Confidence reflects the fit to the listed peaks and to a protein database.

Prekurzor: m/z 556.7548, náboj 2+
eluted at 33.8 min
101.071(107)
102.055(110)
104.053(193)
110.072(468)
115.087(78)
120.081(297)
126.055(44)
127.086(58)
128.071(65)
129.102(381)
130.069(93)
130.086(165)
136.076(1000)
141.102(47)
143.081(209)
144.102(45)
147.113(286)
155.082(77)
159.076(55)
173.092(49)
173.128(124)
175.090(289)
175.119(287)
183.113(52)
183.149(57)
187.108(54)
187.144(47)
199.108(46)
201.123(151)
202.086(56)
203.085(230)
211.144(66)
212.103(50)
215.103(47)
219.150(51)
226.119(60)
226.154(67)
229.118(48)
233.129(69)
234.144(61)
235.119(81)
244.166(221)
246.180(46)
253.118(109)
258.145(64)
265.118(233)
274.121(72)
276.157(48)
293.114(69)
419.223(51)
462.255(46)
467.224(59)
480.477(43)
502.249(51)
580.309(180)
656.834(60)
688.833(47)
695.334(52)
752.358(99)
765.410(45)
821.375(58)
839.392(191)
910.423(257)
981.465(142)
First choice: MAASGDIYER
Match confidence: 0.99
Monoisotopic mass: 1111.4968 Da | Explained intensity: 40% | From protein: DNA replication licensing factor Mcm5 (Mcm5, Q9VGW6) | Location: 322-331 | Observed mass: 1111.495 Da | Order taken from the database: Y8-E9
What each peak is: imm E = 102.055 | imm M = 104.053 | imm Y = 136.076 | a2 = 175.090 | y1 = 175.119 | b2 = 203.085 | b3 = 274.121 | y3 = 467.224 | y4 = 580.309 | y5 = 695.334 | y6 = 752.358 | y7-H2O = 821.375 | y7 = 839.392 | y8 = 910.423 | y9 = 981.465

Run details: Organism: Drosophila melanogaster. The proteins had been digested by trypsin. Acquisition: HCD on Q Exactive.